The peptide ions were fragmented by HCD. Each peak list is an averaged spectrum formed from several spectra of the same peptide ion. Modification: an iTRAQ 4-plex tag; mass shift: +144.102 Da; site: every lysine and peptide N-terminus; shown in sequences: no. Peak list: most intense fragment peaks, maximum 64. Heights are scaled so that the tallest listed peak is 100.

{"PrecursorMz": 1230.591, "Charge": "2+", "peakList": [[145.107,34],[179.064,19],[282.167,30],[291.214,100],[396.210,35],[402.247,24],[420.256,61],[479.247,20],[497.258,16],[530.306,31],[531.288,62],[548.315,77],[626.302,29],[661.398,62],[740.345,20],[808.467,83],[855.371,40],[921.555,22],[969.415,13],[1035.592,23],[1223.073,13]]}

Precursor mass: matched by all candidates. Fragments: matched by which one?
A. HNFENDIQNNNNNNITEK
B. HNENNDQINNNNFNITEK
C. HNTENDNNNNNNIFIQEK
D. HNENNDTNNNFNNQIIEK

The peptide is HNTENDNNNNNNIFIQEK (C).

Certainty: confident
What each peak is:
- y1, 291.21
- y2, 420.26
- y3, 548.32
- y4, 661.40
- y5, 808.47
- y6, 921.56
- y7, 1035.59
- b1, 282.17
- b2, 396.21
- b3, 497.26
- b4, 626.30
- b5, 740.35
- b6, 855.37
- b7, 969.42
- y2-H2O, 402.25
- y3-H2O, 530.31
- y3-NH3, 531.29
- b3-H2O, 479.25
- whole tag, 145.11